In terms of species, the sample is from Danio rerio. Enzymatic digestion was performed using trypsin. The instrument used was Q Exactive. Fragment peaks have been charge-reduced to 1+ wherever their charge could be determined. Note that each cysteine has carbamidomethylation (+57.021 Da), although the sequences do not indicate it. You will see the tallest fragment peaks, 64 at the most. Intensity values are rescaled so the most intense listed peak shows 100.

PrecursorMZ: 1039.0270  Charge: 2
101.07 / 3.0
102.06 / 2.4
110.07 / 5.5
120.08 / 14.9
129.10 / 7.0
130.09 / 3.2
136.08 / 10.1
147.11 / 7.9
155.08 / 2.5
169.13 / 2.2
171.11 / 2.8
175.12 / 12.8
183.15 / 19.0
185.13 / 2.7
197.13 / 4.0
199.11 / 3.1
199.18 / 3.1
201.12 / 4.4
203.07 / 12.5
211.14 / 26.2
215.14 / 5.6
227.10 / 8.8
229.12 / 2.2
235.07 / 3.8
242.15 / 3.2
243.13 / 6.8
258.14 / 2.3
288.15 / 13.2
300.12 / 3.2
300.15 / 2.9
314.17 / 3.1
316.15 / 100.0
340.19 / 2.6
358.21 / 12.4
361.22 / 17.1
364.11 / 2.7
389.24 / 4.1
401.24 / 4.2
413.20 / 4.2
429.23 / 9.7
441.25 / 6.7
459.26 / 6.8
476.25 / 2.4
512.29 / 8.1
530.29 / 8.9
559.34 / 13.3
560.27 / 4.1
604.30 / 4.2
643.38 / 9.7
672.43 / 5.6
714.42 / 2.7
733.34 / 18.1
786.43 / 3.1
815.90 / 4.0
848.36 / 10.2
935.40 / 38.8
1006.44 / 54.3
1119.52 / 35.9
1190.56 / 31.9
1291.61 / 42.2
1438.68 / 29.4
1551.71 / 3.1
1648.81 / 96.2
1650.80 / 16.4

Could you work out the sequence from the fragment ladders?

Taking the precursor at m/z 1039.0270 with its charge of 2+, we get a neutral mass of 2076.039 Da.

Series: y; read from: C-terminus; start: water plus a proton (19.018):
y1 175.12: +156.10 = R
y3 361.22: +186.10 = perhaps S + V (order unknown)
y4 476.25: +115.03 = D
y5 604.30: +128.05 = Q
y6 733.34: +129.04 = E
y7 848.36: +115.02 = D
y8 935.40: +87.04 = S
y9 1006.44: +71.04 = A
y10 1119.52: +113.08 = L/I
y11 1190.56: +71.04 = A
y12 1291.61: +101.05 = T
y13 1438.68: +147.07 = F
y15 1648.81: +210.13 = perhaps L/I + P (order unknown)
From the last y ion up to MH+: 428.24 = a gap that this step does not resolve

b-ion series, N-terminus onward, starting at 1.007 (a proton):
b2 203.07: +202.06 = perhaps A + M, or D + S (order unknown)
b3 316.15: +113.08 = L/I
b4 429.23: +113.08 = L/I
b? 786.43: +357.20 = a gap that this step does not resolve

Reading, N- to C-terminus: (202.06 Da)LL(210.13 Da)FTALASDEQD(186.10 Da)R (unresolved stretches are given as masses). I and L are not distinguished.

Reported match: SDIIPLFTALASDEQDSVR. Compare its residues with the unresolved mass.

The gap of 202.06 is SD, calculated 202.059.
The gap of 210.13 is PL, calculated 210.137.
The gap of 186.10 is SV, calculated 186.100.
Peptide mass: 2076.038 Da (calculated).

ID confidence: 0.99
Fragment ions:
316.15 b3+
1648.81 y15+
1006.44 y9+
1291.61 y12+
935.40 y8+
1119.52 y10+
1190.56 y11+
1438.68 y13+
211.14 int(IP)
183.15 int(IP-CO)
733.34 y6+
361.22 y3+
120.08 imm F
288.15 a3+
175.12 y1+
203.07 b2+
358.21 int(PLF)
848.36 y7+
643.38 int(PLFTAL)
429.23 b4+
530.29 int(PLFTA)
459.26 int(PLFT)
201.12 int(DI-CO)
401.24 a4+
604.30 y5+
560.27 y10++
815.90 y15-H2O++
786.43 b7+
101.07 imm Q
185.13 int(AL)
476.25 y4+
102.06 imm E
229.12 int(DI)